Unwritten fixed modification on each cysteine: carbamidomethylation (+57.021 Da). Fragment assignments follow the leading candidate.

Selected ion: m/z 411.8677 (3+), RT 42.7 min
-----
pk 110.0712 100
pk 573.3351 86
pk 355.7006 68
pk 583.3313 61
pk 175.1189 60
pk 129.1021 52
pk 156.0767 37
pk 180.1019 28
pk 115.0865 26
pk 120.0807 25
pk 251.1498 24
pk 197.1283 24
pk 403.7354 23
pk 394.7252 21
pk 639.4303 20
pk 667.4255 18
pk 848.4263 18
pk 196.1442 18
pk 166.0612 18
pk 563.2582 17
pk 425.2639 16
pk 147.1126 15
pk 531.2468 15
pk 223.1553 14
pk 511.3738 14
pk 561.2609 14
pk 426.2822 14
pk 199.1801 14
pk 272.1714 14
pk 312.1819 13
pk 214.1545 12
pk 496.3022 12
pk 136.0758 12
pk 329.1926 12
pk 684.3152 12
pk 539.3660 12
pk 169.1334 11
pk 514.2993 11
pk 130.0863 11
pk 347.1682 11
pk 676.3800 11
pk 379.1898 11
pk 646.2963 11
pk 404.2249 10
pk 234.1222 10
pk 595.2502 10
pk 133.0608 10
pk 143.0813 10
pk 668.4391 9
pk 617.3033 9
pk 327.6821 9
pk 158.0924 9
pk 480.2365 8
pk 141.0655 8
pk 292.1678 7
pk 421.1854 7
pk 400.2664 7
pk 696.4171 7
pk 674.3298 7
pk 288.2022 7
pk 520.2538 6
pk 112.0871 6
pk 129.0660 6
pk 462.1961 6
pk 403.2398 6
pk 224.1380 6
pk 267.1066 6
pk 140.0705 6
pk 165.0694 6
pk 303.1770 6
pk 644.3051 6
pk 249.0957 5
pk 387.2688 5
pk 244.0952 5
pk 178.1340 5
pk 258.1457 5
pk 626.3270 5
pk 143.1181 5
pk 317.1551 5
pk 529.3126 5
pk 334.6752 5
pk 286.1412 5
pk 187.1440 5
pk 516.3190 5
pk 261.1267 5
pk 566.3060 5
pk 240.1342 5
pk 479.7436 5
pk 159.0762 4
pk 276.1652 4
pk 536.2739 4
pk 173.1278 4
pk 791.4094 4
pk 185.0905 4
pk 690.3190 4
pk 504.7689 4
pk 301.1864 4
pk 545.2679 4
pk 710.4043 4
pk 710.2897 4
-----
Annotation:
- y(1) +R, 175.1189
- y(2) +P, 272.1714
- y(3) +K, 400.2664
- y(4) +E, 529.3126
- y(5) +F, 676.3800
- y(6) +D, 791.4094
- y(7) +G, 848.4263
- b(2) +AA, 143.0813
- y(1)-NH3, 158.0924
- y(8)-H2O++, 479.7436
- y(8)-NH3++, 480.2365
- a(2), 115.0865
- imm. R-NH3, 112.0871
- imm. F, 120.0807
Putative IDs:
#1 AADQGDFEKPR: 90%
Modified residues: none
Elemental formula: C52H80N16O19
Theoretical neutral mass: 1232.5786 Da
Mass error: +2.2 ppm
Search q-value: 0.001
Species: Mus musculus
Observed mass: 1232.581 Da
Cleavage: one end was not made by the enzyme
Residues the ladder does not order: D3-Q4

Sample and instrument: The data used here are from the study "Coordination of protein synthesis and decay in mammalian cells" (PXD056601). The material is from Mus musculus. Digested with trypsin. Instrument used: Orbitrap Exploris 480. Fragmentation used: HCD.